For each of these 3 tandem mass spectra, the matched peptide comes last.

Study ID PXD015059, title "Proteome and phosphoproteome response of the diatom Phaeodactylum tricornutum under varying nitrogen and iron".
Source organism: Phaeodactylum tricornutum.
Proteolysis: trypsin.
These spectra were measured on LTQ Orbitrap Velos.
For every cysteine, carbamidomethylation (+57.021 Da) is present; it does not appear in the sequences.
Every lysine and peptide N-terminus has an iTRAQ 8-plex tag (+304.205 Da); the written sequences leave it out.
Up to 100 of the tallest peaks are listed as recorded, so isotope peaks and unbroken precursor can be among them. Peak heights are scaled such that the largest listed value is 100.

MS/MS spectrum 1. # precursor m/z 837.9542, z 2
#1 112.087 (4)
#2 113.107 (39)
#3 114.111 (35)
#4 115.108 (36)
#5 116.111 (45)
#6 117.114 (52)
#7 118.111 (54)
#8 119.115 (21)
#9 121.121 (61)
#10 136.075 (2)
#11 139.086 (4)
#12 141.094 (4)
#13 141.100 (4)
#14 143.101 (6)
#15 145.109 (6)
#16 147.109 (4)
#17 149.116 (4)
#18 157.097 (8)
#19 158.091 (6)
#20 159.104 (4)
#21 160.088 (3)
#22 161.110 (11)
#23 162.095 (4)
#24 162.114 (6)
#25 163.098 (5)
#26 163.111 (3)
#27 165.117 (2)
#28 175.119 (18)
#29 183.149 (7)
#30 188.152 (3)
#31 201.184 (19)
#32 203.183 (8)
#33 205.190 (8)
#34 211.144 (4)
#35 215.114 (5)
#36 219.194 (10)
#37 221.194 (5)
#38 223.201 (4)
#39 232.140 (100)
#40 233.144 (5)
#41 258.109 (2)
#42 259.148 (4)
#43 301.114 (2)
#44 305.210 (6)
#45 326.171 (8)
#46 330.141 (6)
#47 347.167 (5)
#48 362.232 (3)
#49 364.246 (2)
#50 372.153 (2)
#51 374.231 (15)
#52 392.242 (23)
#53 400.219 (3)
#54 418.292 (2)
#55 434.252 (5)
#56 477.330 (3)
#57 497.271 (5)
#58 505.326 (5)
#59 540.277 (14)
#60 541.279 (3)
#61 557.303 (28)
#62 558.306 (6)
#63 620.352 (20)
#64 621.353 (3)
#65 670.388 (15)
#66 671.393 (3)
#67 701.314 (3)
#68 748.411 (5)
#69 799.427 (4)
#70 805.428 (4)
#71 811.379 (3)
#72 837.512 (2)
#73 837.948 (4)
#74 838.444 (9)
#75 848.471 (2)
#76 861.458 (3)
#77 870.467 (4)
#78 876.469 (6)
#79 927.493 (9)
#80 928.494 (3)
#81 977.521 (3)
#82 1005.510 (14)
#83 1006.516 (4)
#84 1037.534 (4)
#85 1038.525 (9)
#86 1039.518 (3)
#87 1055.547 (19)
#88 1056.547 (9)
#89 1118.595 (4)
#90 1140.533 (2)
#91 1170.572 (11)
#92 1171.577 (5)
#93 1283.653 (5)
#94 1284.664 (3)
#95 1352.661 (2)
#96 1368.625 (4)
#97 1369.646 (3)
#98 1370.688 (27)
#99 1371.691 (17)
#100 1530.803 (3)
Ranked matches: {"SIDQGAEIPLDGR": "confident, 99%"}
Precursor mass error: +2.8 ppm
Source protein: methylmalonate-semialdehyde dehydrogenase (CoA acylating) (PTTT1_LOCUS16600, A0A8J9S4K0)
Protein's organism: Phaeodactylum tricornutum
Ion assignments: 232.140 = y2 | 121.121 = reporter | 118.111 = reporter | 117.114 = reporter | 116.111 = reporter | 113.107 = reporter | 115.108 = reporter | 114.111 = reporter | 557.303 = y5 | 392.242 = b1 | 119.115 = reporter | 620.352 = b3 | 1055.547 = y10 | 175.119 = y1 | 670.388 = y6 | 540.277 = y5-NH3 | 1005.510 = b7 | 1170.572 = y11 | 1056.547 = y10 iso1 | 927.493 = y9 | 1038.525 = y10-NH3 | 326.171 = internal PLD | 183.149 = internal IP-CO | 158.091 = y1-NH3 | 876.469 = b6 | 330.141 = y3-NH3 | 558.306 = y5 iso1 | 305.210 = tag ion | 1283.653 = y12 | 1171.577 = y11 iso1 | 215.114 = y2-NH3 | 233.144 = y2 iso1 | 505.326 = b2 | 347.167 = y3 | 748.411 = b4 | 805.428 = b5 | 112.087 = immonium R-NH3 | 837.948 = p++ | 1118.595 = b8 | 1006.516 = b7 iso1 | 870.467 = y8 | 1037.534 = y10-H2O | 211.144 = internal IP | 799.427 = y7 | 977.521 = a7 | 477.330 = a2 | 928.494 = y9 iso1 | 621.353 = b3 iso1 | 1284.664 = y12 iso1 | 541.279 = y5-NH3 iso1 | 671.393 = y6 iso1 | 400.219 = y7++ | 364.246 = a1 | 258.109 = internal GAE | 372.153 = internal DQGA | 848.471 = a6 | 301.114 = internal DQG

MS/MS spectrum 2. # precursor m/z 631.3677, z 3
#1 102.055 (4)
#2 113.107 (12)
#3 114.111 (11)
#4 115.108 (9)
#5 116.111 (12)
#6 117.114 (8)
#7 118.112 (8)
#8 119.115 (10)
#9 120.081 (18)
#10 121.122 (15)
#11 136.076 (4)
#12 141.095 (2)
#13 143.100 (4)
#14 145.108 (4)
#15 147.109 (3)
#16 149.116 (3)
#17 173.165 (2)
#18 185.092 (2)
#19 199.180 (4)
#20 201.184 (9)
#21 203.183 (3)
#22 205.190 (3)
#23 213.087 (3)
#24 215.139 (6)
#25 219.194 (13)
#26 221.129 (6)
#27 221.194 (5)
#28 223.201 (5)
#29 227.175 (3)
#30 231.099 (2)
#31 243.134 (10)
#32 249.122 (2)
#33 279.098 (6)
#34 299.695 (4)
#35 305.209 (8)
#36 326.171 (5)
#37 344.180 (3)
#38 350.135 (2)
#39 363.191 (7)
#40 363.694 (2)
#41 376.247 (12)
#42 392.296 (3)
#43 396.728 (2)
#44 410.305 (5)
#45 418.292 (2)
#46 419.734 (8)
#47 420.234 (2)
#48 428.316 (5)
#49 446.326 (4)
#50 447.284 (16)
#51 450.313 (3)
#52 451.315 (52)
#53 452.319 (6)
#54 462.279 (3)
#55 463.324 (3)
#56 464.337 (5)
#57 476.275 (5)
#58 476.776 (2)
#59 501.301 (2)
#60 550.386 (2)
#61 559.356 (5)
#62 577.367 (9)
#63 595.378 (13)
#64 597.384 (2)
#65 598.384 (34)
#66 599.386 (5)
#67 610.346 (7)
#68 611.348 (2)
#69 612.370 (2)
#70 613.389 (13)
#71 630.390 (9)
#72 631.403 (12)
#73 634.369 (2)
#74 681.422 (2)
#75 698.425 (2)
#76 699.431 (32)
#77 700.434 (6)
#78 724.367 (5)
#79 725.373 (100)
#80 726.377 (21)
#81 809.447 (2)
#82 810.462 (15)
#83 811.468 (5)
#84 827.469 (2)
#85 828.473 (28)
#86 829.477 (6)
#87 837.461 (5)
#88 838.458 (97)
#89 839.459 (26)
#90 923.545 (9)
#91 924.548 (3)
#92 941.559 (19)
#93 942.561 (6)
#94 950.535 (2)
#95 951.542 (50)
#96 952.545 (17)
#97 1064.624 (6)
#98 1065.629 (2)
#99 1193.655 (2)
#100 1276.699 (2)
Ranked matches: {"AAYDLILETFK": "confident, 99%"}
Precursor mass error: -5.5 ppm
Source protein: GrpE protein homolog (PTTT1_LOCUS39085, A0A8J9X6S9)
Protein's organism: Phaeodactylum tricornutum
Ion assignments: 725.373 = b4 | 838.458 = b5 | 451.315 = y1 | 951.542 = b6 | 598.384 = y2 | 699.431 = y3 | 828.473 = y4 | 839.459 = b5 iso1 | 726.377 = b4 iso1 | 941.559 = y5 | 952.545 = b6 iso1 | 447.284 = b2 | 810.462 = y4-H2O | 121.122 = reporter | 113.107 = reporter | 116.111 = reporter | 376.247 = b1 | 114.111 = reporter | 243.134 = internal LE | 119.115 = reporter | 115.108 = reporter | 923.545 = y5-H2O | 117.114 = reporter | 305.209 = tag ion | 118.112 = reporter | 610.346 = b3 | 700.434 = y3 iso1 | 1064.624 = b7 | 279.098 = internal YD | 221.129 = internal TF-CO | 829.477 = y4 iso1 | 452.319 = y1 iso1 | 942.561 = y5 iso1 | 215.139 = internal LE-CO | 599.386 = y2 iso1 | 811.468 = y4-H2O iso1 | 326.171 = internal LET-H2O | 136.076 = immonium Y | 199.180 = internal LI-CO | 102.055 = immonium E | 299.695 = y2++ | 227.175 = internal LI | 344.180 = internal LET | 924.548 = y5-H2O iso1 | 462.279 = y5-H2O++ | 350.135 = internal AYD | 1065.629 = b7 iso1 | 1193.655 = b8 | 1276.699 = b9-H2O | 611.348 = b3 iso1 | 249.122 = internal TF | 681.422 = y3-H2O

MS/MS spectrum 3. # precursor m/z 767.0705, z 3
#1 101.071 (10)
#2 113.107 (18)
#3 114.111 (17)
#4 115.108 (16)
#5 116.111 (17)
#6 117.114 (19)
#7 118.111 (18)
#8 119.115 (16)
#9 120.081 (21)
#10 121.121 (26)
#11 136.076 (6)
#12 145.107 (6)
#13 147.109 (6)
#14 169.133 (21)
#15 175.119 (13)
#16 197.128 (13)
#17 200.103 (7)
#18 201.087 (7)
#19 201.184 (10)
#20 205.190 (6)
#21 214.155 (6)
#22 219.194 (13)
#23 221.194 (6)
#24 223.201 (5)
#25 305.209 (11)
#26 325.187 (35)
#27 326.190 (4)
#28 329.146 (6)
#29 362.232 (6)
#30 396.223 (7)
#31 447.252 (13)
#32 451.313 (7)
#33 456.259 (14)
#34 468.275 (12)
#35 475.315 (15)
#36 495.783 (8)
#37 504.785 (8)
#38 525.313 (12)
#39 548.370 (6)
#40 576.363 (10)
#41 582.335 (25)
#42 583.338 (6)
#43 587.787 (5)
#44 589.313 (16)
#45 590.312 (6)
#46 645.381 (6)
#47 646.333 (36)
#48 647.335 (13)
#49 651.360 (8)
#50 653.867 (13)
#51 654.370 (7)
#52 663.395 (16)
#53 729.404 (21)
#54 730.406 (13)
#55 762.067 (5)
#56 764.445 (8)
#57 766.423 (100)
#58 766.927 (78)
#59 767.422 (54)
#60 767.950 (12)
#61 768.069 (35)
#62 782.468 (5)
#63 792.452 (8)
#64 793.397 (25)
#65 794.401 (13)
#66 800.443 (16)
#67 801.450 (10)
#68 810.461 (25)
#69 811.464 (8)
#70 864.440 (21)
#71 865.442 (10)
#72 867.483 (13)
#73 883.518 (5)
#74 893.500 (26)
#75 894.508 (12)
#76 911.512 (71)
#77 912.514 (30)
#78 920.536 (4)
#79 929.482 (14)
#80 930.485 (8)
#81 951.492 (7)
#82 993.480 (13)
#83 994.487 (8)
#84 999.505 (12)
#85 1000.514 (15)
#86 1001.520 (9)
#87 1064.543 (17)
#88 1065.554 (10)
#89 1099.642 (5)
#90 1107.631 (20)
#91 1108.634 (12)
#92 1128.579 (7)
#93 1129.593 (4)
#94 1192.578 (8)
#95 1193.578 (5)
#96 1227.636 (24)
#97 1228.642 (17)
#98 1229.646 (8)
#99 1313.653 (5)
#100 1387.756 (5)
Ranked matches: {"GITSFTPVQAEAFGPVM(ox)AR": "confident, 99%"}
Precursor mass error: -3.8 ppm
Source protein: RNA helicase (PHATRDRAFT_27821, B7G0R3)
Protein's organism: Phaeodactylum tricornutum
Ion assignments: 911.512 = b6 | 646.333 = y6 | 325.187 = internal PVQ | 912.514 = b6 iso1 | 121.121 = reporter | 893.500 = b6-H2O | 810.461 = b5 | 793.397 = y7 | 582.335 = y6-CH4SO | 729.404 = y7-CH4SO | 864.440 = y8 | 1107.631 = b8 | 117.114 = reporter | 113.107 = reporter | 118.111 = reporter | 116.111 = reporter | 114.111 = reporter | 663.395 = b4 | 119.115 = reporter | 589.313 = y5 | 800.443 = y8-CH4SO | 115.108 = reporter | 1000.514 = y10-CH4SO | 475.315 = b2 | 929.482 = y9-CH4SO | 993.480 = y9 | 730.406 = y7-CH4SO iso1 | 647.335 = y6 iso1 | 794.401 = y7 iso1 | 175.119 = y1 | 894.508 = b6-H2O iso1 | 525.313 = y5-CH4SO | 1108.634 = b8 iso1 | 101.071 = immonium Q | 801.450 = y8-CH4SO iso1 | 576.363 = b3 | 865.442 = y8 iso1 | 1001.520 = y10-CH4SO iso1 | 1192.578 = y11 | 811.464 = b5 iso1 | 994.487 = y9 iso1 | 930.485 = y9-CH4SO iso1 | 792.452 = b5-H2O | 1128.579 = y11-CH4SO | 396.223 = internal PVQA | 548.370 = a3 | 645.381 = b4-H2O | 329.146 = internal QAE | 583.338 = y6-CH4SO iso1 | 362.232 = b1 | 590.312 = y5 iso1 | 883.518 = a6 | 587.787 = y11-H2O++ | 782.468 = a5 | 1193.578 = y11 iso1 | 326.190 = internal PVQ iso1